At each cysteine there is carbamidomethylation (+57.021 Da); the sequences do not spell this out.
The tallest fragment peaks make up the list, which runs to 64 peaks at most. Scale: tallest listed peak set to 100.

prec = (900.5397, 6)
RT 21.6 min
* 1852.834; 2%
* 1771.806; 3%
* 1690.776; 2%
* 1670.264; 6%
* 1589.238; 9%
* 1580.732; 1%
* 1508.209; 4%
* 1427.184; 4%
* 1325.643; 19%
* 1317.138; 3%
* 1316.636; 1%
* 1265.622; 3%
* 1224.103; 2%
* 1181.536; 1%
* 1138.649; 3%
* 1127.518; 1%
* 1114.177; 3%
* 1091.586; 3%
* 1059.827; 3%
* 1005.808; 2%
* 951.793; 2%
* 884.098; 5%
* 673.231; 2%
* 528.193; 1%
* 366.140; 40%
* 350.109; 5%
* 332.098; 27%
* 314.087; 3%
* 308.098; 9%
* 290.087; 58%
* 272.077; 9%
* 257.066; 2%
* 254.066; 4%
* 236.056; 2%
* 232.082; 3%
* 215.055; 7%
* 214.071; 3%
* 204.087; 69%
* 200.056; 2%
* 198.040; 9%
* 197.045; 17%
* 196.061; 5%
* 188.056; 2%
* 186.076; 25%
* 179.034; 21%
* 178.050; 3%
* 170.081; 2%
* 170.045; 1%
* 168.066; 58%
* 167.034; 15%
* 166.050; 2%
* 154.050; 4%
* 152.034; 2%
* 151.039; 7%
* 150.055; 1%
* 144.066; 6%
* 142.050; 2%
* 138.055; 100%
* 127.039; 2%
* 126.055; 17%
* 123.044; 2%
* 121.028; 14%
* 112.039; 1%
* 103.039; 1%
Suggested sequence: unassigned

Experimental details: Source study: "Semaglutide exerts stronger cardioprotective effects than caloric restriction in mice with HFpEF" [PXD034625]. Sample origin: Mus musculus. The sample: material: blood plasma. The proteins underwent trypsin digestion. The method of fragmentation was HCD.